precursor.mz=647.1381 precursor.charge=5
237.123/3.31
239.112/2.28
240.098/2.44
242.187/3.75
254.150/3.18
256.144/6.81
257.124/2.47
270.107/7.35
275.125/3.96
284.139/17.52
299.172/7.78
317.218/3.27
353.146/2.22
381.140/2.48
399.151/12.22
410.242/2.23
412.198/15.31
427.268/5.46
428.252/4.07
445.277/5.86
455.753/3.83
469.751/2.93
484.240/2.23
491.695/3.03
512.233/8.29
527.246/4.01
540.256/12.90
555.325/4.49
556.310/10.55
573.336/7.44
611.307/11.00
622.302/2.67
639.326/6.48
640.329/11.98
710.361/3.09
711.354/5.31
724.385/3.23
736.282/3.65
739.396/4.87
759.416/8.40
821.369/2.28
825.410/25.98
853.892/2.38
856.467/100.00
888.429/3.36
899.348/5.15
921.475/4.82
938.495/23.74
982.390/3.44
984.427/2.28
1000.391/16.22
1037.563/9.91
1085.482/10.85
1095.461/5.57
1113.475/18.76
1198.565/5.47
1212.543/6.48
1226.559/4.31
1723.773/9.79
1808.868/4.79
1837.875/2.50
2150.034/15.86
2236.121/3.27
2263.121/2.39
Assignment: ANLKPGDEIVITYMEHHSNIIPWQQVAK
Confidence: very likely
PTMs: none | Molecular formula: C146H227N39O42S | Calculated mass: 3230.6547 Da | Precursor error: -0.2 ppm | Matched intensity: 68%
Identified fragments:
- y3, 317.218
- y4, 445.277
- y5, 573.336
- y6, 759.416
- y7, 856.467
- b3, 299.172
- b4, 427.268
- b8, 825.410
- b9, 938.495
- b9++, 469.751
- b10, 1037.563
- b19, 2150.034
- b20, 2263.121
- y4-NH3, 428.252
- y5-NH3, 556.310
- b4-NH3, 410.242
- b5-NH3++, 254.150
- b9-NH3, 921.475
- internal LK, 242.187
- internal PW-CO, 256.144
- internal QQ, 257.124
- internal PGD, 270.107
- internal HH, 275.125
- internal PW, 284.139
- internal PGDE, 399.151
- internal PWQ, 412.198
- internal PGDEI, 512.233
- internal PWQQ, 540.256
- internal PGDEIV, 611.307
- internal PWQQV, 639.326
- internal PWQQVA, 710.361

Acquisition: The sample was obtained from Priestia megaterium NBRC 15308 = ATCC 14581. Proteomic analysis of Priestia megaterium cells on a Q Exactive mass spectrometer. Recorded for this sample: strain: NBRC 15308 (ATCC 14581). The sample was digested using trypsin. The instrument in this experiment was Q Exactive.